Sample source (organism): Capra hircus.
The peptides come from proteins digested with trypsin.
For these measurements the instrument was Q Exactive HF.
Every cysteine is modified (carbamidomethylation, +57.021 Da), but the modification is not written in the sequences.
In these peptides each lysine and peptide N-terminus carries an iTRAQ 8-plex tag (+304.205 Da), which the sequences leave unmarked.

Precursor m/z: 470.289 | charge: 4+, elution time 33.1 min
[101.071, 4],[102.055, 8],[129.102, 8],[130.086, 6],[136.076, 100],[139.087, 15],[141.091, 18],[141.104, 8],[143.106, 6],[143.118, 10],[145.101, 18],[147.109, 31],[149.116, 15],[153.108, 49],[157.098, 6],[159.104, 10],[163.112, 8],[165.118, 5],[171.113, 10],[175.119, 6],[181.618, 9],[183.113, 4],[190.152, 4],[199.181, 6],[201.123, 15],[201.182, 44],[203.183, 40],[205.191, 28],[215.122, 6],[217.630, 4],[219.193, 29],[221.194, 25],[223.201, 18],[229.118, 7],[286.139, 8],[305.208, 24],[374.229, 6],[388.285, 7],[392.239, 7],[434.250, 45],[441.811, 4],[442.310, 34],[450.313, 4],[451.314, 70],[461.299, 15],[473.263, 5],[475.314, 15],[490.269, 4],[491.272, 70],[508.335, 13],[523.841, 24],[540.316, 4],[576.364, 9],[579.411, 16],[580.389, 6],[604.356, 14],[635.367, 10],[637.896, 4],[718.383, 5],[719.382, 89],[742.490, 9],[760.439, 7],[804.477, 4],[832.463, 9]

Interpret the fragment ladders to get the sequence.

Precursor m/z 470.289 at 4+ works out to 1877.127 Da neutral mass.

Stepping through the b ions from the N-terminus, beginning from a proton (1.007):
b1 434.250: +433.243 = E with the terminal +304.21
b2 491.272: +57.022 = G
b3 604.356: +113.084 = L/I
b4 719.382: +115.026 = D
b5 832.463: +113.081 = L/I
From the last b ion to the whole peptide (MH+, less water): 1027.66 = unidentified residues

Partial sequence: EGLDL{1027.66}. Leu and Ile weigh the same, so both are written L.

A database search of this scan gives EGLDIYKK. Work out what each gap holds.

1027.66 Da is YK(+304.21)K(+304.21), whose residues add up to 1027.664.
The peptide's calculated mass is 1877.139 Da.

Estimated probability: 99%
Peak assignments: y1 +K at 451.314, y2²⁺ +K at 442.310, y3²⁺ +Y at 523.841, y4²⁺ +I at 580.389, y5²⁺ +D at 637.896, b1 +E at 434.250, b2 +G at 491.272, b3 +L at 604.356, b4 +D at 719.382, b5 +I at 832.463, b2-H2O at 473.263, a3 at 576.364, internal GL-CO at 143.118, internal GL at 171.113, internal LD-CO at 201.123, internal LD at 229.118, internal GLD at 286.139, immonium E at 102.055, immonium Y at 136.076, tag ion at 305.208